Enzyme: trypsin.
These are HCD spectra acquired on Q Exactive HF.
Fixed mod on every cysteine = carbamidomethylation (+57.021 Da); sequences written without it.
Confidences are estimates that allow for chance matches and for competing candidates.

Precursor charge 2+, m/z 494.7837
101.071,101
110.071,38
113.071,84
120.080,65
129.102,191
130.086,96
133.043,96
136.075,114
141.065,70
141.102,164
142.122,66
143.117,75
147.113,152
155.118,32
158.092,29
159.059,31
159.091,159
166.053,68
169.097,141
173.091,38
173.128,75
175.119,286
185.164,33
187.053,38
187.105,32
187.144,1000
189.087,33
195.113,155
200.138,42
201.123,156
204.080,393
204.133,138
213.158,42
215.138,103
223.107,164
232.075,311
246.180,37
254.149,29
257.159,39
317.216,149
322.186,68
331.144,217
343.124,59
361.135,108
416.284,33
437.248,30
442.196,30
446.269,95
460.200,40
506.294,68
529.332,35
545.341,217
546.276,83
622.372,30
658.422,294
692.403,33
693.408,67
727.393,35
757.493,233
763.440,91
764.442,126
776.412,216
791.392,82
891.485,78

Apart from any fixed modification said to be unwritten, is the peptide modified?
Nope.

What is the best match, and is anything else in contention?
CAVIVATVR (high)

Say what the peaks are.
y1 175.119, y4 446.269, y5 545.341, y6 658.422, y7 757.493, b2 232.075, b3 331.144, y1-17 158.092, y2-17 257.159, a1 133.043, a2 204.080

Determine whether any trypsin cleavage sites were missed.
No.

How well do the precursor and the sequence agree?
By calculation the m/z is 494.7840, which means an error of -0.7 ppm.

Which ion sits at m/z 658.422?
The signal at m/z 658.422 corresponds to y6, namely the last 6 residues (IVATVR), charge 1+.